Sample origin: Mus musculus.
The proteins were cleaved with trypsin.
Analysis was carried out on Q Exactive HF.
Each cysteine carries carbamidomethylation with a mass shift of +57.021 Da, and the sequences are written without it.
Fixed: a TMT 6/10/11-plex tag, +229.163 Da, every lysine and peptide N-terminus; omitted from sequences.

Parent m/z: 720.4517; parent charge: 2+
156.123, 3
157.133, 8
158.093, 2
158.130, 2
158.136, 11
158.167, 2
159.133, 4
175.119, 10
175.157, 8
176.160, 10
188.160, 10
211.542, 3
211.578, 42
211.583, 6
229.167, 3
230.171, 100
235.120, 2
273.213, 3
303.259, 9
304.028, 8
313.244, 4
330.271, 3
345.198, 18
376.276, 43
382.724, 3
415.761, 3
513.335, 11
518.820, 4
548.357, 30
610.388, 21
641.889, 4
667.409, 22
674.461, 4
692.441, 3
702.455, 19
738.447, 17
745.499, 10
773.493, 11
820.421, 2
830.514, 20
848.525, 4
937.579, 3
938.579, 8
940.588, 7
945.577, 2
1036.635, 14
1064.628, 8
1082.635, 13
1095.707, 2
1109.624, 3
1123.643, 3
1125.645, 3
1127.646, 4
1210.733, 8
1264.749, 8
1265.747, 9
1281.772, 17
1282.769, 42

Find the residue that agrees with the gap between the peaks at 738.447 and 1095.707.
Difference 357.260, in line with lysine (K) with a TMT 6/10/11-plex tag (residue mass 357.258).

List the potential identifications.
- DKAGPHK | 99%

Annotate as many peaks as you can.
376.276 y1 +K
513.335 y2 +H
610.388 y3 +P
667.409 y4 +G
738.447 y5 +A
1095.707 y6 +K
548.357 y6²⁺
345.198 b1 +D
702.455 b2 +K
773.493 b3 +A
830.514 b4 +G
415.761 b4²⁺
1064.628 b6 +PH
674.461 a2
745.499 a3
1036.635 a6
230.171 cleaved tag

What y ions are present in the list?
y1, y2, y3, y4, y5 and y6.

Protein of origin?
Cytochrome c oxidase subunit 5A, mitochondrial (Cox5a, P12787), residues 110 to 116.

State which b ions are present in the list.
b1, b2, b3, b4 and b6.

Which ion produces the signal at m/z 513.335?
Peak at m/z 513.335, assigned y2: the last 2 residues (HK), charge 1+.